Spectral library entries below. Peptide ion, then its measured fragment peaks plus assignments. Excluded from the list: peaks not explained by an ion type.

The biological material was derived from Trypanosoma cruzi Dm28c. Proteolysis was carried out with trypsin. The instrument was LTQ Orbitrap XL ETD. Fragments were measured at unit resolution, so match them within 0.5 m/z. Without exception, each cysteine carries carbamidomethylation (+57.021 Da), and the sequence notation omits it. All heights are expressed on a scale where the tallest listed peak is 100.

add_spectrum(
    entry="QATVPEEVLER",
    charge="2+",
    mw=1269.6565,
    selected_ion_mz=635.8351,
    Mz=[283.17,382.22,436.28,499.28,645.45,871.53,872.55,970.68,1071.65,1072.71],
    rel=[6,10,18,6,5,100,36,8,14,6],
    annotation=["b3-H2O+","b4-H2O+","y7++","y4-NH3+","y5+","y7+","y7+ isotope","y8+","y9+","y9+ isotope"]
)
Estimated probability: 0.99

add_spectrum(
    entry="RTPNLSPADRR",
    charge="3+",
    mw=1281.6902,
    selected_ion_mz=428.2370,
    Mz=[166.13,175.12,307.83,331.30,350.94,469.30,513.31,564.00,582.36,614.37,669.43,952.58],
    rel=[100,49,71,21,80,44,33,53,38,35,21,41],
    annotation=["y2++","y1+","y5++","y2+","y6++","b4+","y9++","y10++","b5+","y5+","b6+","b9+"]
)
Estimated probability: 0.99

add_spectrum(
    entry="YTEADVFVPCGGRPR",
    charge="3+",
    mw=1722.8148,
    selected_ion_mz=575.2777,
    Mz=[237.16,265.08,394.11,400.33,465.29,523.46,630.51,666.05,730.55,781.09],
    rel=[5,5,4,13,4,34,30,35,100,19],
    annotation=["a2+","b2+","b3+","y7++","b4+","y9++","y11++","y12++","y13++","y14++"]
)
Estimated probability: 0.99

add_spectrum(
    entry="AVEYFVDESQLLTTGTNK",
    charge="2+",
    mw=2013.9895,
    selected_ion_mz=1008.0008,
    Mz=[520.31,603.36,610.31,621.35,622.28,1040.45,1168.50,1281.64,1306.62,1394.58,1395.64,1495.67,1552.72,1635.80],
    rel=[28,37,39,72,25,43,51,33,63,100,62,42,28,74],
    annotation=["y5+","y6-H2O+","b5+","y6+","y6+ isotope","b9+","b10+","b11+","y12+","b12+","b12+ isotope","b13+","y14+","b15-H2O+"]
)
Estimated probability: 0.99

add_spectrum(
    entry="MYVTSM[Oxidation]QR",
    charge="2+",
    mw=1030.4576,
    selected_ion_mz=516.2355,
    Mz=[267.14,295.13,369.34,394.27,395.37,537.28,538.45,638.37,639.34,737.42,738.40,900.51],
    rel=[65,65,11,40,14,33,8,100,25,97,25,12],
    annotation=["a2+","b2+","y6++","b3+","b3+ isotope","y4+","y4+ isotope","y5+","y5+ isotope","y6+","y6+ isotope","y7+"]
)
Estimated probability: 0.98